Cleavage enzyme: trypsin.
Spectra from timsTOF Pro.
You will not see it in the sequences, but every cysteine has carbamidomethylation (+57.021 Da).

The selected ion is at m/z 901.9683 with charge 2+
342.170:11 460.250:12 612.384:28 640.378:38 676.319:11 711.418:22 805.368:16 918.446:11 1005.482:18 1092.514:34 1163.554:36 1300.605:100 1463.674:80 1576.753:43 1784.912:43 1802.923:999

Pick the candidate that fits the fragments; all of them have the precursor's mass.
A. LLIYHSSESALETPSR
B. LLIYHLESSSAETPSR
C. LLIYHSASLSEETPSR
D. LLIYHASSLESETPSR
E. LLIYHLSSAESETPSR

D, sequence LLIYHASSLESETPSR.

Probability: 0.99
Interpreted peaks: precursor (1802.923) | y12 (1300.605) | y13 (1463.674) | y14 (1576.753) | b5 (640.378) | y11 (1163.554) | y10 (1092.514) | a5 (612.384) | b6 (711.418) | y9 (1005.482) | y7 (805.368) | y4 (460.250) | y6 (676.319) | y8 (918.446)